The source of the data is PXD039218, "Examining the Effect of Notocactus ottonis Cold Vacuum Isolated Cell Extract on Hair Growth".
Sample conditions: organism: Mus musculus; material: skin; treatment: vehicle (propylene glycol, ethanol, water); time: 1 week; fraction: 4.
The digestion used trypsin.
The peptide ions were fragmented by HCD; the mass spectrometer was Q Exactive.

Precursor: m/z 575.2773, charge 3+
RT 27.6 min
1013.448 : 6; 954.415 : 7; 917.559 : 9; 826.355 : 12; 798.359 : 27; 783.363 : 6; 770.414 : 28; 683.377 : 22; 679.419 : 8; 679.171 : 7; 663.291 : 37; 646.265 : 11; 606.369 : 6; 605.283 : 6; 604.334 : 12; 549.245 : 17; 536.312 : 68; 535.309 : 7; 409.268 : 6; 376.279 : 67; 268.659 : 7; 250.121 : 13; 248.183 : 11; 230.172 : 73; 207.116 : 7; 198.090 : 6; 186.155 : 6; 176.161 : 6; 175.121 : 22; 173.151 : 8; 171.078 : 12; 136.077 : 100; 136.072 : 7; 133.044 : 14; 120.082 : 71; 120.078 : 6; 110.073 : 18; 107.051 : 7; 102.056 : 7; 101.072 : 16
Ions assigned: {"101.072": "Q immonium", "120.082": "F immonium", "133.044": "C(cam) immonium", "136.077": "Y immonium", "230.172": "whole tag", "250.121": "a2", "268.659": "y2²⁺", "376.279": "y1", "536.312": "y2", "549.245": "b4", "646.265": "b5-NH3", "663.291": "b5", "683.377": "y3", "770.414": "y4", "798.359": "a6", "826.355": "b6", "954.415": "b7"}
What it could be:
* NYRDNYQSFC(cam)K(tmt)	99%
Modifications: carbamidomethylation on C10 and a TMT 6/10/11-plex tag on K11
Precursor error: +6.6 ppm
Backbone bonds with an ion: 7 of 10
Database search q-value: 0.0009
Precursor neutral mass: 1722.810 Da
Residues whose order the peaks leave open: N1-D4